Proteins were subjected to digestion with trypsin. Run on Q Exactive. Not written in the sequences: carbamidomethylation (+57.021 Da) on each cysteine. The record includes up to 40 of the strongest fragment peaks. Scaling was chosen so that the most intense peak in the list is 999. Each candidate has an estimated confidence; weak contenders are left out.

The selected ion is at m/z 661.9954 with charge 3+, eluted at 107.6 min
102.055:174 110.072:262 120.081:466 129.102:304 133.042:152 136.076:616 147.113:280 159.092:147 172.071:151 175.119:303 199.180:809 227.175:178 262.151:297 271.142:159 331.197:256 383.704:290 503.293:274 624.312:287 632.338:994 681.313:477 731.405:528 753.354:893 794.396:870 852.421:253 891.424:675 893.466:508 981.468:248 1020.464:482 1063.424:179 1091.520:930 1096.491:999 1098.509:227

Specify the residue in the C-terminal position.
R = arginine.

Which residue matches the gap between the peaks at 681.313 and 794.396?
The spacing of 113.083 matches leucine or isoleucine (L/I), whose residue mass is 113.084.

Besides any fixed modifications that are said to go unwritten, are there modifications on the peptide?
None to report.

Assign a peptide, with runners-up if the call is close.
VMGHQQLVAECVEQLSR
Match confidence: very strong

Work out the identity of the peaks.
y1 (175.119), y2 (262.151), y4 (503.293), y5 (632.338), y6 (731.405), y9 (1091.520), b6 (681.313), b7 (794.396), b8 (893.466), imm(E) (102.055), imm(H) (110.072), imm(C(cam)) (133.042)

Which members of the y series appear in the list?
y1, y2, y4, y5, y6 and y9.

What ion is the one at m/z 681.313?
m/z: 681.313 | Ion: b6 | Description: the first 6 residues (VMGHQQ), charge 1+

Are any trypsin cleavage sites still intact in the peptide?
No site was missed.